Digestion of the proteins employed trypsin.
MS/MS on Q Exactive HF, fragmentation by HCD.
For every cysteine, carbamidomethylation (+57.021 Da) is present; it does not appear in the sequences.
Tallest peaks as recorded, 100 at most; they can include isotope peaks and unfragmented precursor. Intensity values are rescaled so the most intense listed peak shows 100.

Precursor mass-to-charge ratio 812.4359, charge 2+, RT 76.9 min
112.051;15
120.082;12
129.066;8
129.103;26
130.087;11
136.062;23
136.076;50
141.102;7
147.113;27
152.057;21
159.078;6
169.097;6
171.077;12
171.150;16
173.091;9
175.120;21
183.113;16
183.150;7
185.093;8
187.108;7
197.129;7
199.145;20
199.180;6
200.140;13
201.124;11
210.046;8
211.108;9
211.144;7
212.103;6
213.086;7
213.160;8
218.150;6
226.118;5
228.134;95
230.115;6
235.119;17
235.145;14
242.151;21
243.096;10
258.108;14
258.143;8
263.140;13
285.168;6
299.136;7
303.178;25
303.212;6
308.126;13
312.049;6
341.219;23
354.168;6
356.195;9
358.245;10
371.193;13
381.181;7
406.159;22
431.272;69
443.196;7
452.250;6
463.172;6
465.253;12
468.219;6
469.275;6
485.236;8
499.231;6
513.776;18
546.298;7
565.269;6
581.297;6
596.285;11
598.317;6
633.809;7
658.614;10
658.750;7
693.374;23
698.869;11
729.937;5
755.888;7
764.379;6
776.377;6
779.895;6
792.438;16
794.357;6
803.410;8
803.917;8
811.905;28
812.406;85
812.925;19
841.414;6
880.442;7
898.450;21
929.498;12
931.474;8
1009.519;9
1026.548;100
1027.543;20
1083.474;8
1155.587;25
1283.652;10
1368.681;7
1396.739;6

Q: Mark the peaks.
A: 1026.548 -> y(8)+, 228.134 -> b(2)+, 431.272 -> y(3)+, 147.113 -> y(1)+, 129.103 -> y(1)-H2O+, 1155.587 -> y(9)+, 341.219 -> b(3)+, 693.374 -> y(5)+, 242.151 -> internal LQ, 1027.543 -> y(8)+ 13C, 513.776 -> y(8)++, 235.119 -> internal PH, 792.438 -> y(6)+, 258.108 -> internal QE, 200.140 -> a(2)+, 371.193 -> internal LQE, 465.253 -> y(7)++, 929.498 -> y(7)+, 120.082 -> F immonium, 130.087 -> y(1)-NH3+, 698.869 -> y(11)++, 596.285 -> internal PHVFD, 1283.652 -> y(10)+, 211.108 -> b(2)-NH3+, 1009.519 -> y(8)-NH3+, 356.195 -> internal NLQ, 485.236 -> internal NLQE, 546.298 -> y(4)+, 633.809 -> y(10)-NH3++, 755.888 -> y(12)++, 598.317 -> b(5)+, 230.115 -> internal QE-CO, 1396.739 -> y(11)+, 285.168 -> internal QR, 581.297 -> b(5)-NH3+, 303.212 -> y(2)+, 499.231 -> internal HVFD, 452.250 -> b(4)-NH3+, 469.275 -> b(4)+

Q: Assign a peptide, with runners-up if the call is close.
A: LNLQEPHVFDQRK
Match confidence: confident
Next best: none close

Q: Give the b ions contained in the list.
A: b2, b3, b4 and b5.